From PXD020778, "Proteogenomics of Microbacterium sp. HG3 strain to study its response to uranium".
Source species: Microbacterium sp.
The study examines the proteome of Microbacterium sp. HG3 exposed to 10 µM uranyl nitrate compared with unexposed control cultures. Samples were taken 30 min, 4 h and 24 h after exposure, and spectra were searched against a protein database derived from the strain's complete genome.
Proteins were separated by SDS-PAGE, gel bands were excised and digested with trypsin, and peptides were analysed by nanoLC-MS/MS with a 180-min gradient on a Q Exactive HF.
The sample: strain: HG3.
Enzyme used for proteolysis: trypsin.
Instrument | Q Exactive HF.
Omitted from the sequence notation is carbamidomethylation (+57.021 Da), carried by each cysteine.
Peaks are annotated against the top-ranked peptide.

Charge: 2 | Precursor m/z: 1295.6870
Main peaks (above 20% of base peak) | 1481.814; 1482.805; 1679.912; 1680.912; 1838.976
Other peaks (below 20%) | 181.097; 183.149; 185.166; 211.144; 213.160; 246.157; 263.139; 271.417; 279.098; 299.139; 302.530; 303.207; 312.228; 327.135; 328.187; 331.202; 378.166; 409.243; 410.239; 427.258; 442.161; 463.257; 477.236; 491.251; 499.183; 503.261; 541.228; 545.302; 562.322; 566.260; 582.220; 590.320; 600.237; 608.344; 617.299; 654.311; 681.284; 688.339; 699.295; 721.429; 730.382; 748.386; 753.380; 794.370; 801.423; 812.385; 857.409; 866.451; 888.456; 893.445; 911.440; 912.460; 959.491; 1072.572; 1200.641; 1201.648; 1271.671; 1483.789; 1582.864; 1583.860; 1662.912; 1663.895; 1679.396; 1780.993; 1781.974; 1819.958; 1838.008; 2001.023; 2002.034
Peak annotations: 246.157 y2 +AR; 503.261 y4 +QE; 617.299 y5 +N; 688.339 y6 +A; 801.423 y7 +L; 888.456 y8 +S; 959.491 y9 +A; 1072.572 y10 +L; 1200.641 y11 +Q; 1271.671 y12 +A; 1481.814 y14 +PI; 1582.864 y15 +T; 1679.912 y16 +P; 2001.023 y19 +YGT; 213.160 b2 +VL; 312.228 b3 +V; 427.258 b4 +D; 590.320 b5 +Y; 753.380 b6 +Y; 911.440 b8 +GT; 1819.958 y18-H2O; 409.243 b4-H2O; 893.445 b8-H2O; 185.166 a2; 562.322 a5; 183.149 internal-PI-CO; 211.144 internal-PI; 279.098 internal-DY; 299.139 internal-YY-CO; 327.135 internal-YY; 328.187 internal-LVD; 378.166 internal-VDY; 410.239 internal-PIAQ; 442.161 internal-DYY; 491.251 internal-LVDY; 499.183 internal-DYYG; 541.228 internal-VDYY; 608.344 internal-PTPIAQ; 1201.648 y11 M+1; 1482.805 y14 M+1; 1680.912 y16 M+1
Top candidate: VLVDYYGTPTPIAQLASLANQEAR
How sure: 0.90
Other contenders: none
Molecular formula: C116H184N30O37
Calculated monoisotopic mass: 2589.3439 Da
Error: +6.0 ppm
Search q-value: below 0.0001
Observed mass: 2589.359 Da